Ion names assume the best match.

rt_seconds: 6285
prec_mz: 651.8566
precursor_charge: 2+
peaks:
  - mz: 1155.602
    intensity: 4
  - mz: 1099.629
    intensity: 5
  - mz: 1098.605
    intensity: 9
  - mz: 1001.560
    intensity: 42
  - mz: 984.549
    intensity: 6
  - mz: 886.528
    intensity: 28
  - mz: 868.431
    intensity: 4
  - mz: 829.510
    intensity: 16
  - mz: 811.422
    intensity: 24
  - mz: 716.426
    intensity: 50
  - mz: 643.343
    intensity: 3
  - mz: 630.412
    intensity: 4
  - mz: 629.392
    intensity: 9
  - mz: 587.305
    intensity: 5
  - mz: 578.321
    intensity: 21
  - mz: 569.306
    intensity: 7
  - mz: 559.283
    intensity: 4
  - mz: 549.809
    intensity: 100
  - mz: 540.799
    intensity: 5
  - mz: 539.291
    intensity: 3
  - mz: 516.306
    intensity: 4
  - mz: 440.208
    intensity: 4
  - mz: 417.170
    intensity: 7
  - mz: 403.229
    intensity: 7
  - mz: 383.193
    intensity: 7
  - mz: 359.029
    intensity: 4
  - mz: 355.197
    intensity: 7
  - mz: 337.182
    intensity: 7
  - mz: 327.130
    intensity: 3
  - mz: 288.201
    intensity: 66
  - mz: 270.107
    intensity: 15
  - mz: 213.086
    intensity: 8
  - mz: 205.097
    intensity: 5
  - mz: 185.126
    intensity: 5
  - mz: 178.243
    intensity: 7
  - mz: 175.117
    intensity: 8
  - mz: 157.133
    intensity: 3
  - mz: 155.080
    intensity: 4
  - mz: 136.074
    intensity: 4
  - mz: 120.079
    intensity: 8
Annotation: 175.12 -> y(1); 288.20 -> y(2); 403.23 -> y(3); 516.31 -> y(4); 629.39 -> y(5); 716.43 -> y(6); 829.51 -> y(7); 886.53 -> y(8); 1001.56 -> y(9); 1098.61 -> y(10); 549.81 -> y(10)++; 578.32 -> y(11)++; 205.10 -> b(2); 417.17 -> b(4); 984.55 -> y(9)-NH3; 540.80 -> y(10)-H2O++; 569.31 -> y(11)-H2O++; 643.34 -> p-NH3++; 155.08 -> int. GP; 213.09 -> int. PN[Deamidated]; 270.11 -> int. GPN[Deamidated]; 327.13 -> int. GPN[Deamidated]G; 383.19 -> int. PN[Deamidated]GI; 120.08 -> Imm-F
Interpretation: FGPN[Deamidated]GISLLDLR
Reliability: 0.99
Monoisotopic mass: 1301.6980 Da; Mass error: +0.5 ppm; Matched intensity: 82%; Bond coverage: 11 of 11; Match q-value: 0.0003; Neutral mass: 1301.699 Da

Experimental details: The sample: organism: Saccharomyces cerevisiae. Protein digestion was performed with trypsin. Frag. method: HCD.